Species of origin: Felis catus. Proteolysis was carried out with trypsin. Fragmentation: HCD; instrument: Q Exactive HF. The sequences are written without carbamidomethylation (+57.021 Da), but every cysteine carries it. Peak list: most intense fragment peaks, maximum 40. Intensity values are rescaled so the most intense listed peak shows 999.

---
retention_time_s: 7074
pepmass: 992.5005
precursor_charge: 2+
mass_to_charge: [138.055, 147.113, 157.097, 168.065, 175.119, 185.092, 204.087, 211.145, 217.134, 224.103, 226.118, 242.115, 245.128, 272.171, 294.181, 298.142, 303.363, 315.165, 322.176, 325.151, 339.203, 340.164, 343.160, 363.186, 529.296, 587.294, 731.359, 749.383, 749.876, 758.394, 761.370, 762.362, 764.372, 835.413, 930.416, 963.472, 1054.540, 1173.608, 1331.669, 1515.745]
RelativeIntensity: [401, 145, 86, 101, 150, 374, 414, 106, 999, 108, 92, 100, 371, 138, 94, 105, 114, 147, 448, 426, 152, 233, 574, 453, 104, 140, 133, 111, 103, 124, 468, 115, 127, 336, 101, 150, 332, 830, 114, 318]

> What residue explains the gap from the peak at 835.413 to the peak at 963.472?
The separation is 128.059, consistent with glutamine (Q) at residue mass 128.059.

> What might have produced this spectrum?
* (pyro)-QIPFPSGTPLQANSTVSEK, probability 99%

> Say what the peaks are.
y1 +K	147.113
y3 +SE	363.186
y7	764.372
y8 +A	835.413
y9 +Q	963.472
y11 +PL	1173.608
y13 +GT	1331.669
y15 +PS	1515.745
y15^2	758.394
b3 +(pyro)-QIP	322.176
y15-18^2	749.383
y15-17^2	749.876
a3	294.181
int PSG-18	224.103
int PSG	242.115
int PLQ	339.203
int PSGT	343.160

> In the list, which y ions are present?
y1, y3, y7, y8, y9, y11, y13 and y15.